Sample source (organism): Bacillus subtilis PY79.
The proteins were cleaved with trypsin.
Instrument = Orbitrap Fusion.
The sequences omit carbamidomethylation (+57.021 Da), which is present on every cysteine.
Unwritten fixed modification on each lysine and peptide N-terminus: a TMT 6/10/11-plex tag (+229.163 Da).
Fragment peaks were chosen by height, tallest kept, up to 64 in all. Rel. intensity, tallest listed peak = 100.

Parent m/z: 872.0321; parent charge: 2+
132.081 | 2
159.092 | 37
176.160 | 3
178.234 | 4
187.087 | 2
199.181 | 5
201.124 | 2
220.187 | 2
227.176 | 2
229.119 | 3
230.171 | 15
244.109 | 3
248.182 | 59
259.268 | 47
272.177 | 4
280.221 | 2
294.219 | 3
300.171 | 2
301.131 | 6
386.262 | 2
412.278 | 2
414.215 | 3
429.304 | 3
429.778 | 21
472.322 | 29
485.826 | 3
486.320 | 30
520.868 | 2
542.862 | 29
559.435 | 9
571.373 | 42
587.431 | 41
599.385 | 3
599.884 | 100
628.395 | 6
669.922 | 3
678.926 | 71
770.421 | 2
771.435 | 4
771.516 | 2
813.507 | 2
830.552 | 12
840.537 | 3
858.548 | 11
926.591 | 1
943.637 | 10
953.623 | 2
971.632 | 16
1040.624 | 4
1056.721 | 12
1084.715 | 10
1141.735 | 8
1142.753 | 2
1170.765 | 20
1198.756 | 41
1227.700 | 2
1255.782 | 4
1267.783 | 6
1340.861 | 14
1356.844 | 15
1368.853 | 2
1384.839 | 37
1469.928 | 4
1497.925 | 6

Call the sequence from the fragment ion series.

Neutral precursor mass: 1742.050 Da, from m/z 872.0321 at charge 2+.

b ladder, read from the N-terminal end, beginning with a proton (1.007):
b1 587.431: +586.424 = K(+229.16) with the terminal +229.16
b3 771.516: +184.085 = tentatively P + S, order unknown
b4 858.548: +87.032 = S
b5 971.632: +113.084 = L/I
b6 1084.715: +113.083 = L/I
b7 1141.735: +57.020 = G
b8 1198.756: +57.021 = G
b9 1384.839: +186.083 = W
b10 1497.925: +113.086 = L/I
Last b ion to whole peptide (MH+, less water): 227.12 = tentatively A + R, or L/I + N, or Q + V, order unknown

Reading, N- to C-terminus: K[gap 184.085]SLLGGWL[gap 227.12] (unresolved stretches are given as masses). Leu and Ile weigh the same, so both are written L.

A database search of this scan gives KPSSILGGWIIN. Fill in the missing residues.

Gap 184.085 -> PS (184.085)
Gap 227.12 -> IN (227.127)
The peptide's calculated mass is 1742.050 Da.

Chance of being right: 0.99
Ion assignments: 587.431 is b1 +K | 771.516 is b3 +PS | 858.548 is b4 +S | 971.632 is b5 +I | 1084.715 is b6 +L | 542.862 is b6++ | 1141.735 is b7 +G | 571.373 is b7++ | 1198.756 is b8 +G | 599.884 is b8++ | 1384.839 is b9 +W | 1497.925 is b10 +I | 229.119 is y2-NH3 | 840.537 is b4-H2O | 953.623 is b5-H2O | 559.435 is a1 | 830.552 is a4 | 943.637 is a5 | 1056.721 is a6 | 1170.765 is a8 | 1356.844 is a9 | 1469.928 is a10 | 199.181 is internal IL-CO | 201.124 is internal SI | 227.176 is internal IL | 244.109 is internal GW | 272.177 is internal WI-CO | 300.171 is internal WI | 301.131 is internal GGW | 414.215 is internal LGGW | 159.092 is immonium W | 230.171 is tag ion